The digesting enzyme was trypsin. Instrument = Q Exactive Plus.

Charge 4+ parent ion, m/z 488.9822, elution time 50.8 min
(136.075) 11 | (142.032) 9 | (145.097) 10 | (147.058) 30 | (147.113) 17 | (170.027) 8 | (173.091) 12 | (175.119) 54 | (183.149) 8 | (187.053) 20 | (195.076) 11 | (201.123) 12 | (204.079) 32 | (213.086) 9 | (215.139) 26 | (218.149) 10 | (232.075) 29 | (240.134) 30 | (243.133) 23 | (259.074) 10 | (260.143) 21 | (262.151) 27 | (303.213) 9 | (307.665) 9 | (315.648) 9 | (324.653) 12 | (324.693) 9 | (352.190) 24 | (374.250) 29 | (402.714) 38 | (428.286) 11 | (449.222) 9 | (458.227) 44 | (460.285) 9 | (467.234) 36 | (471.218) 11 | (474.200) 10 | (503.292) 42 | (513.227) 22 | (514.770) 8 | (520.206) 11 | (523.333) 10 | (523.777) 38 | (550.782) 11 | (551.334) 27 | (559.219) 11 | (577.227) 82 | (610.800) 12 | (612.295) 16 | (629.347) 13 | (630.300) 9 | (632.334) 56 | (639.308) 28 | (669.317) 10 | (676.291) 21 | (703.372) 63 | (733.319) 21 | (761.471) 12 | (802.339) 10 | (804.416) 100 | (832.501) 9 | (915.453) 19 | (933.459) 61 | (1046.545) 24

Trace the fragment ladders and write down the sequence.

Precursor m/z 488.9822 at 4+ works out to 1951.900 Da neutral mass.

We read the y series from the C-terminus, starting from water plus a proton (19.018):
y1 175.119: +156.101 = R
y2 303.213: +128.094 = K
y3 374.250: +71.037 = A
y4 503.292: +129.042 = E
y5 632.334: +129.042 = E
y6 703.372: +71.038 = A
y7 804.416: +101.044 = T
y8 933.459: +129.043 = E
y9 1046.545: +113.086 = L/I
Remainder from the last y ion to MH+: 906.36 = residues not identified by this step

b series from the N-terminal end, starting value H+ (1.007):
b? 520.206: +519.199 = residues not identified by this step
b? 577.227: +57.021 = G
b? 676.291: +99.064 = V
b? 733.319: +57.028 = G

b 733.319 plus y 1046.545 differs from the neutral mass plus two protons by 174.05 = maybe S + S

These singly charged ions give only part of the sequence: [519.199]GVG[174.05]LETAEEAKR. Any L could be I.

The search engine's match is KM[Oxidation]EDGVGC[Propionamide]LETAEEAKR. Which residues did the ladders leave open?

The gap of 519.199 is KM[Oxidation]ED, calculated 519.200.
The gap of 174.05 is C[Propionamide], calculated 174.046.
Whole peptide: calculated 1951.898 Da, measured 1951.900.

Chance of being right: 90%
Interpreted peaks:
175.119,y1
303.213,y2
374.250,y3
503.292,y4
632.334,y5
703.372,y6
352.190,y6++
804.416,y7
402.714,y7++
933.459,y8
467.234,y8++
1046.545,y9
523.777,y9++
610.800,y10++
639.308,y11++
520.206,b4
577.227,b5
676.291,b6
733.319,b7
307.665,y5-H2O++
915.453,y8-H2O
458.227,y8-H2O++
514.770,y9-H2O++
630.300,y11-H2O++
513.227,b5-CH4SO
559.219,b5-H2O
612.295,b6-CH4SO
669.317,b7-CH4SO
145.097,internal TA-CO
173.091,internal TA
204.079,internal GC[Propionamide]-CO
215.139,internal LE-CO
232.075,internal GC[Propionamide]
243.133,internal LE
474.200,internal GC[Propionamide]LE